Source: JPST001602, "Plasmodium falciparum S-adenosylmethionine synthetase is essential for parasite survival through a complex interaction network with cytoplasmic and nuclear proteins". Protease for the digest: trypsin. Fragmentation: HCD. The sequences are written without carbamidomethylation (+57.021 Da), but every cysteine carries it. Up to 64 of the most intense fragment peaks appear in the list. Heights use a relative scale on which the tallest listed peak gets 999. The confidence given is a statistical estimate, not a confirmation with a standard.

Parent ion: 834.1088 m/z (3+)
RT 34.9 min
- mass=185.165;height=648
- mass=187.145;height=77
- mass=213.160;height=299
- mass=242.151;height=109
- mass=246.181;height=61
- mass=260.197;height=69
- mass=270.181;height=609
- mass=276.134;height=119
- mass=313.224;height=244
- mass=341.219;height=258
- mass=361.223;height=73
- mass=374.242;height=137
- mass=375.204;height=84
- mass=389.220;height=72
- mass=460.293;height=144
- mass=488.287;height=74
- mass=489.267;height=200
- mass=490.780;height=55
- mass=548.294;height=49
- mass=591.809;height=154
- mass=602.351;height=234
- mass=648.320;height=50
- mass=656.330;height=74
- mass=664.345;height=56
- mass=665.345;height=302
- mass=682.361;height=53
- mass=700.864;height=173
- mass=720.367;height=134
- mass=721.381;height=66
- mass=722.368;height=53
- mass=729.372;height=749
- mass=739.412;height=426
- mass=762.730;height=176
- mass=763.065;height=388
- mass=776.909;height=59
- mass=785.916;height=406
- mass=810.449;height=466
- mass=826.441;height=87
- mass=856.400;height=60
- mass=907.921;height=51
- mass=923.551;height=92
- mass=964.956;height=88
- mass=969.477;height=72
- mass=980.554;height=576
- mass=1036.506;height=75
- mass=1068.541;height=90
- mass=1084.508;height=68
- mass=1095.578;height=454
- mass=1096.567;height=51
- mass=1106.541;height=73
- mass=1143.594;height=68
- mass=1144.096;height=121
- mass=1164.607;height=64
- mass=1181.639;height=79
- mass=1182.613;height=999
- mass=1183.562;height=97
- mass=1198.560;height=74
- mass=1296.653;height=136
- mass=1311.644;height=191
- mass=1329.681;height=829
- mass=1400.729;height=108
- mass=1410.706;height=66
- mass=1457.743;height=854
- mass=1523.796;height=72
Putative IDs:
- LTPPLCITKEQLDECTEIIVK 60%
Assigned peaks: 187.145 a2, 246.181 y2, 664.345 b6-18, 665.345 y11-18^2, 682.361 b6, 762.730 y19^3, 763.065 y19^3 M+1, 1106.541 y9, 1143.594 y19^2, 1144.096 y19^2 M+1, 1329.681 y11-18